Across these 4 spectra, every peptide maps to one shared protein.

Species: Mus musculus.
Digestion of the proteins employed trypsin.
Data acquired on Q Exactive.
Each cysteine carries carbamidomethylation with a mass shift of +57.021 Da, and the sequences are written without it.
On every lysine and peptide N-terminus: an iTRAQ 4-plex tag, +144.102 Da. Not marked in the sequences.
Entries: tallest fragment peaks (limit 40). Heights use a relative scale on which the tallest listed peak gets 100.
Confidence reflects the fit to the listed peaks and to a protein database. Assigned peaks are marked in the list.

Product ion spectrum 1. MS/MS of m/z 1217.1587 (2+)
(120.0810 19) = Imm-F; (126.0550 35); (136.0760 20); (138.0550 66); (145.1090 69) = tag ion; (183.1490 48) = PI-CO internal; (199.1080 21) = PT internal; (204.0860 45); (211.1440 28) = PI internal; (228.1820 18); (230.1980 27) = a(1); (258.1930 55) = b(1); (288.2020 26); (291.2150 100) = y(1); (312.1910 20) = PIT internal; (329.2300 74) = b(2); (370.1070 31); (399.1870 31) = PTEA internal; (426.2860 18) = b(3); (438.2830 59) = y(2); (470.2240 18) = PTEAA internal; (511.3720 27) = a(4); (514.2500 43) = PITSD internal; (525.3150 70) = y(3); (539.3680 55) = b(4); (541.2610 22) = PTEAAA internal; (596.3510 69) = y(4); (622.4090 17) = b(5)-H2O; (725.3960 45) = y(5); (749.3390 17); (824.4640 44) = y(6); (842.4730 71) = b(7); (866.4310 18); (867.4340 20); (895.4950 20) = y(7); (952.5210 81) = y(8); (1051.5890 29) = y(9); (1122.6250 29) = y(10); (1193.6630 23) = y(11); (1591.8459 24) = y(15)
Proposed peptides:
* LAPITSDPTEAAAVGAVEASFK (99%)

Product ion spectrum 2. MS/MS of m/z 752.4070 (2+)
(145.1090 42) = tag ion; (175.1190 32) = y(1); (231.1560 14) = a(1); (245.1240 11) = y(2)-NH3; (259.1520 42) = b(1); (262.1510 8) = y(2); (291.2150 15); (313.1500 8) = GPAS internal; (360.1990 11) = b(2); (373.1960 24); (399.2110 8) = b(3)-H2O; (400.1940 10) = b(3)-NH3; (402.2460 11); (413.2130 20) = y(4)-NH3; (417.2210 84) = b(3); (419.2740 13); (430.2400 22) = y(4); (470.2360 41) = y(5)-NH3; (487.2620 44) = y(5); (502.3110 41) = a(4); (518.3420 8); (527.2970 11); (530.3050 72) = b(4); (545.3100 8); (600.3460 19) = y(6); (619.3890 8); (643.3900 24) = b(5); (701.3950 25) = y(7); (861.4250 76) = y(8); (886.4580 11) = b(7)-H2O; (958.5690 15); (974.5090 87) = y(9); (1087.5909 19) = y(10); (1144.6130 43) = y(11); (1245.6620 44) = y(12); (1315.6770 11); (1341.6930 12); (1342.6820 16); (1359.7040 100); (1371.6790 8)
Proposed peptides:
* NTGIICTIGPASR (99%)

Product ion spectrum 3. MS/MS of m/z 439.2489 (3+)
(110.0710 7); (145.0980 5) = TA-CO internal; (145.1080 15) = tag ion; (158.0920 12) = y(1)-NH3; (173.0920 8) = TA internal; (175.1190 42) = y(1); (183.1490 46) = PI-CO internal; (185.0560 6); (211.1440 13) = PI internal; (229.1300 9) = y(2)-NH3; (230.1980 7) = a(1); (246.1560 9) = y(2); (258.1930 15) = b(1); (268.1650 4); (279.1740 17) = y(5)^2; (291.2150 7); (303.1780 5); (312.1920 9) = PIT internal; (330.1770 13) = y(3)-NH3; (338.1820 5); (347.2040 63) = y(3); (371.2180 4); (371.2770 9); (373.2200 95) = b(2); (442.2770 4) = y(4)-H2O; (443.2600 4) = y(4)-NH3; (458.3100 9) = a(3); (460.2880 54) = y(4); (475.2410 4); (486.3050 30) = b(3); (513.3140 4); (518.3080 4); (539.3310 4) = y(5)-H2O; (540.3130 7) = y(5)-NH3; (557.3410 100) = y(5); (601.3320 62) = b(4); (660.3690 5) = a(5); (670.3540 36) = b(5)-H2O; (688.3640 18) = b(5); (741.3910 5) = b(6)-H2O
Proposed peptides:
* LDIDSAPITAR (99%)

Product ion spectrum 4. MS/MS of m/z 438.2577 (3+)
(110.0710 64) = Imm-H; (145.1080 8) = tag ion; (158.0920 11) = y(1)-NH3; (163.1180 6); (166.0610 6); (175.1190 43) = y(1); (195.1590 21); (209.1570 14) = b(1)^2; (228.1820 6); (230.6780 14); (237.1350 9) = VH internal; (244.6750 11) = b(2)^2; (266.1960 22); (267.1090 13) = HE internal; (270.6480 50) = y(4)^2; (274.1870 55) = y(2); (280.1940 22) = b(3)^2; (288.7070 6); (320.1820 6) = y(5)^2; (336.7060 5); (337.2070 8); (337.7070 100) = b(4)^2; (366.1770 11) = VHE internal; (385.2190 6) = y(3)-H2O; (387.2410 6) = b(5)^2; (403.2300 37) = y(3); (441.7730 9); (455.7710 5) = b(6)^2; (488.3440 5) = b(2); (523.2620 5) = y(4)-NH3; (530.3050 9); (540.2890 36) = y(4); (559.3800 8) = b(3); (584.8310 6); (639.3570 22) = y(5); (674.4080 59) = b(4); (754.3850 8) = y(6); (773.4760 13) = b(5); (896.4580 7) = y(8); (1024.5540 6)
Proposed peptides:
* KAADVHEVR (99%)

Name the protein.
Pyruvate kinase PKM (Pkm, P52480).

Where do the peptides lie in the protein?
LDIDSAPITAR (33-43), NTGIICTIGPASR (44-56), KAADVHEVR (247-255), LAPITSDPTEAAAVGAVEASFK (401-422).

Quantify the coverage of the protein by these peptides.
Coverage 10% (55/531 residues).